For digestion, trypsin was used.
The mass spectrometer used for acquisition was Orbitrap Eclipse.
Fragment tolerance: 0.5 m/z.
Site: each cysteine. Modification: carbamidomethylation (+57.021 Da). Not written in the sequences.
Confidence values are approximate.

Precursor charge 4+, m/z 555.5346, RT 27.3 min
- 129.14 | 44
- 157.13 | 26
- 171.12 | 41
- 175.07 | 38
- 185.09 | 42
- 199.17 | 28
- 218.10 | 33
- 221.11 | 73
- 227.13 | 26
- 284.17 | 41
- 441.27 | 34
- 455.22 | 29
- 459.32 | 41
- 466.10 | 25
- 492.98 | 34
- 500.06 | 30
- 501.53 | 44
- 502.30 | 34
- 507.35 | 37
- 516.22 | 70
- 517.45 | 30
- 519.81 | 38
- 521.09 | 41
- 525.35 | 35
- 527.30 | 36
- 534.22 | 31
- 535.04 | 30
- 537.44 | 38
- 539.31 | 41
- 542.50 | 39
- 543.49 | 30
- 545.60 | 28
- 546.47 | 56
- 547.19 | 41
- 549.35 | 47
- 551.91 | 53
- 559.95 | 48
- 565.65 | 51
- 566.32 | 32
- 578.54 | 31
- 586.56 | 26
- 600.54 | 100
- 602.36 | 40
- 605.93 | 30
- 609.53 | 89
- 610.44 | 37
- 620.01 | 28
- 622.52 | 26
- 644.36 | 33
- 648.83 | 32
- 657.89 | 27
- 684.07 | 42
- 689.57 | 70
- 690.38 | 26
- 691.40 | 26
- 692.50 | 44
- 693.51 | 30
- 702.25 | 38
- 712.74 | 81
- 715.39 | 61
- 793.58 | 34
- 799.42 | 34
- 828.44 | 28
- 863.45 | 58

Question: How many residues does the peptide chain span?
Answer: Length: 21 residues.

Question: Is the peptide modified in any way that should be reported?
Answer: The answer is no.

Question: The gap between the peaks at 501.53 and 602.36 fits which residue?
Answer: The interval measures 100.83 and matches threonine (T), residue mass 101.05.

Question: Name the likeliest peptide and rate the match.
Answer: SQDKRDEATVSPSESTALVAK 99%

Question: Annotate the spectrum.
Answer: b11++ (609.53), y7 (689.57), y5 (501.53), b4 (459.32), y6 (602.36), y2 (218.10), y11++ (545.60), b2-NH3 (199.17), b12++ (657.89), y7 isotope (690.38), b8++ (466.10)

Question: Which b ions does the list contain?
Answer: b4, b8, b11 and b12.

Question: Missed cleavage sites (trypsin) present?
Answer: The sequence shows 2: after K4 and R5.

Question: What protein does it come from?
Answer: Uncharacterized protein (TGME49_271090, S8F1J0), residues 701 to 721.